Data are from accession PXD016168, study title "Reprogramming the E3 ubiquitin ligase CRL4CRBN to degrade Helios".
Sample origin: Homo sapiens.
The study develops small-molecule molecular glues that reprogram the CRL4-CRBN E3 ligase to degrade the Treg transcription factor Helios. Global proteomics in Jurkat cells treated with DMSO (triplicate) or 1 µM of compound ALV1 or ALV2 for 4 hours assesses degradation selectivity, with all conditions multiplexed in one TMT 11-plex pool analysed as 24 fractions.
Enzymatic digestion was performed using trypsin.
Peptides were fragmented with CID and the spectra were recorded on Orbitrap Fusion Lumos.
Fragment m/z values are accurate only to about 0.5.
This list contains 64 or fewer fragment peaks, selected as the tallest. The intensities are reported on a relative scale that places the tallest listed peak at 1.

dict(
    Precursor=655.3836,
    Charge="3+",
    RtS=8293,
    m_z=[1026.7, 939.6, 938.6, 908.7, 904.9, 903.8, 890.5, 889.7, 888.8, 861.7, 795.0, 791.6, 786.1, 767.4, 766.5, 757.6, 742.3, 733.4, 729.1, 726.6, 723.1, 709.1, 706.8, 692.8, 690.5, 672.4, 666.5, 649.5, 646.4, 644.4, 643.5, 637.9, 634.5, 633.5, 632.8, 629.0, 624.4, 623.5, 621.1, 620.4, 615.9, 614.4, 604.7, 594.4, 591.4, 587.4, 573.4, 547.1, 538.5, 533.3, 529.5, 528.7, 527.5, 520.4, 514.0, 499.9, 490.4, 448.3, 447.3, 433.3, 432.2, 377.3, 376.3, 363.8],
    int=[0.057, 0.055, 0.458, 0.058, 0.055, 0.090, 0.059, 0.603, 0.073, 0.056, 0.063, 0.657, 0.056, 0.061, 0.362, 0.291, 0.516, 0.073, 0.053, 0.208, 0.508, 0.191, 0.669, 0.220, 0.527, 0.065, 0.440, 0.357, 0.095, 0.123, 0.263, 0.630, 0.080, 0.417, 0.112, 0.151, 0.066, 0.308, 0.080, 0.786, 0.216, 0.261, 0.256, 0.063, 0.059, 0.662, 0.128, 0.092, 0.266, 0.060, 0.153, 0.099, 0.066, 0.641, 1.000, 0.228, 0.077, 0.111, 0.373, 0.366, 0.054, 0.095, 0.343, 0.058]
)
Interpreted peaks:
y1 376.3
y2 433.3
y3 520.4
y4 633.5
y5 690.5
y6 791.6
y7 938.6
y8(2+) 538.5
b3 527.5
b5 726.6
b6 889.7
b7 1026.7
b7(2+) 514.0
b8(2+) 587.4
b9(2+) 637.9
b10(2+) 666.5
b11(2+) 723.1
b12(2+) 766.5
b13(2+) 795.0
y8-18(2+) 529.5
y10-18(2+) 646.4
b9-18(2+) 629.0
b12-18(2+) 757.6
b13-18(2+) 786.1
a6 861.7
p-18(3+) 649.5
y1 M+1 377.3
y4 M+1 634.5
b6 M+1 890.5
y7 M+1 939.6
Best match: [TMT6plex]-AILQAYHFTGLSGK[TMT6plex] (99%)
Mods: a TMT 6/10/11-plex tag on the N-terminus and a TMT 6/10/11-plex tag on K14
Molecular formula: C86[13C]8H148N20[15N]2O23
Calculated monoisotopic mass: 1963.1297 Da
Intensity explained: 62%
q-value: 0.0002
From protein: Centromere protein O (CENPO, Q9BU64)
Precursor neutral mass: 1963.129 Da